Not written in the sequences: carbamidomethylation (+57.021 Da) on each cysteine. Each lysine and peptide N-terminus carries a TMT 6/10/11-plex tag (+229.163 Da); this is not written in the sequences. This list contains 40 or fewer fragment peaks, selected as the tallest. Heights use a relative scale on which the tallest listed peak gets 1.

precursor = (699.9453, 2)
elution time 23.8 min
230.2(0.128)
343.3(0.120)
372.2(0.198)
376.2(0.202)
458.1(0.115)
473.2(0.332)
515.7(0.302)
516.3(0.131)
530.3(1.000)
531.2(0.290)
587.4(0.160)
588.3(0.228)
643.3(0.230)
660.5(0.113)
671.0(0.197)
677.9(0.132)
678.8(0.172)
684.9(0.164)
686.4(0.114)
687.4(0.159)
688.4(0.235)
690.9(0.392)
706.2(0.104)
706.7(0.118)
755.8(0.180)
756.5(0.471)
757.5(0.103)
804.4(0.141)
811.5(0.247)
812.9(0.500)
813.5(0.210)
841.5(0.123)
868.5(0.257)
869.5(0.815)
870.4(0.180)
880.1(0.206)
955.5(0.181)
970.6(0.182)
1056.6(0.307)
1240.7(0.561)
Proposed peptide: LTSGPALPGK
Confidence: very high, 99%
Could also be: none
Molecular formula: C58[13C]8H113N13[15N]2O17
Calculated mass: 1397.8648 Da
Precursor error: +8.0 ppm
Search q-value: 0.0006
From protein: DNA topoisomerase 4 subunit B (parE, P20083)
Taxon: Escherichia coli
Precursor neutral mass: 1397.876 Da
Residues the ladder does not order: P5-A6, P8-G9
Ion assignments: 343.3 (b1) | 376.2 (y1) | 530.3 (y3) | 531.2 (b3) | 588.3 (b4) | 643.3 (y4) | 690.9 (precursor-H2O^2) | 756.5 (b6) | 757.5 (b6+i) | 811.5 (y6) | 841.5 (a7) | 868.5 (y7) | 869.5 (b7) | 870.4 (b7+i) | 955.5 (y8) | 1056.6 (y9)

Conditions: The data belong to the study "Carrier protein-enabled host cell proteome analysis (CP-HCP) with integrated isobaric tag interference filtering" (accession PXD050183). The analysed material came from Escherichia coli. Conditions of this sample: strain: DH5-alpha; material: cell lysate digest; medium: LB broth. The digestion used trypsin. The mass spectrometer used was Orbitrap Fusion, with CID as the fragmentation method. Low-resolution MS/MS; allow 0.5 m/z on fragment masses.